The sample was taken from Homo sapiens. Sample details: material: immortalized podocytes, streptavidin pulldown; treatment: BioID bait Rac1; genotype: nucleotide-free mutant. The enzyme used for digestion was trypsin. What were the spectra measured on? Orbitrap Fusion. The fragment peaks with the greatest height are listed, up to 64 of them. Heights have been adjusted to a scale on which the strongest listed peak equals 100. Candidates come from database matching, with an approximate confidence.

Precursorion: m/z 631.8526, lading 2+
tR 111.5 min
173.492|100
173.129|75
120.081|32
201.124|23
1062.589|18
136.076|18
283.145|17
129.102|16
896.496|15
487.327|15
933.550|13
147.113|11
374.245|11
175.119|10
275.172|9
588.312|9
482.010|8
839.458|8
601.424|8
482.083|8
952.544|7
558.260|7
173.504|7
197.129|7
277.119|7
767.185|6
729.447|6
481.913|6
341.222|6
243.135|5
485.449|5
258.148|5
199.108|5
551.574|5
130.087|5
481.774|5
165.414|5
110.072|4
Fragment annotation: 120.081 (imm. F), 129.102 (y1-H2O), 130.087 (y1-NH3), 147.113 (y1), 173.129 (a2), 201.124 (b2), 243.135 (internal IE), 258.148 (y2-NH3), 275.172 (y2), 277.119 (internal FE), 341.222 (internal LVQ), 374.245 (y3), 487.327 (y4), 729.447 (y6), 933.550 (y8), 1062.589 (y9)
Top candidate: SIEGFEILVQK
Probability correct: 99%
Other contenders: none in contention
Mods: none | Molecular formula: C58H95N13O18 | Theoretical neutral mass: 1261.6918 Da | Precursor mass error: -0.9 ppm | Backbone bonds with an ion: 7 of 10 | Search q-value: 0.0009 | Protein: Myotubularin (MTM1, Q13496) | Organism: Homo sapiens | Precursor neutral mass: 1261.691 Da